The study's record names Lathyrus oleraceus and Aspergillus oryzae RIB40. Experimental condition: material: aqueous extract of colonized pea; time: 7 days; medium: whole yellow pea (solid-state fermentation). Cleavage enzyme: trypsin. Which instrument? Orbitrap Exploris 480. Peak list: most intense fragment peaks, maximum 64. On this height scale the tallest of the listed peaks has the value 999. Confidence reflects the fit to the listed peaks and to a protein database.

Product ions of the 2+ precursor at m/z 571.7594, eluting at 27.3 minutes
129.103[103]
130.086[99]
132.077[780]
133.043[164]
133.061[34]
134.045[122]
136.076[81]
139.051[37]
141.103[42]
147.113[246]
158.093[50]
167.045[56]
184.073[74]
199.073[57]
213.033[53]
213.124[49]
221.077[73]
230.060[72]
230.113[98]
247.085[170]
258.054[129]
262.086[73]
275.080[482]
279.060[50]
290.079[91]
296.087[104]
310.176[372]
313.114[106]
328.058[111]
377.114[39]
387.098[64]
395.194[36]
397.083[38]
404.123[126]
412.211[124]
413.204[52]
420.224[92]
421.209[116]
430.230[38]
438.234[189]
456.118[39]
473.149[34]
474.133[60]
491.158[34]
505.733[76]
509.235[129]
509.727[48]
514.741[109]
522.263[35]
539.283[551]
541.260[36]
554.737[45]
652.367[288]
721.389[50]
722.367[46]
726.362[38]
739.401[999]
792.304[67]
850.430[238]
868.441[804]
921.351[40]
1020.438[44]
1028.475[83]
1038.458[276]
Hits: {"NC[Carbamidomethyl]ESLTQYK": "confident, 99%"}
Modified residues: carbamidomethylation on C2 | Formula: C47H75N13O18S | Calculated mass: 1141.5074 Da | Bonds covered: 8 of 8 | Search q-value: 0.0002 | Observed mass: 1141.504 Da
Peak annotations: y1 = 147.11; y2 = 310.18; y3 = 438.23; y4 = 539.28; y5 = 652.37; y6 = 739.40; y7 = 868.44; y8 = 1028.48; y8^2 = 514.74; b2 = 275.08; b3 = 404.12; b4 = 491.16; y1-H2O = 129.10; y1-NH3 = 130.09; y3-H2O = 420.22; y3-NH3 = 421.21; y6-H2O = 721.39; y6-NH3 = 722.37; y7-H2O = 850.43; y8-H2O^2 = 505.73; b2-NH3 = 258.05; b3-NH3 = 387.10; b4-H2O = 473.15; b4-NH3 = 474.13; a2 = 247.09; internal TQ = 230.11; internal C[Carbamidomethyl]E-CO = 262.09; internal C[Carbamidomethyl]E = 290.08; internal C[Carbamidomethyl]ES = 377.11; internal SLTQ = 430.23; imm. C(cam) = 133.04; imm. Y = 136.08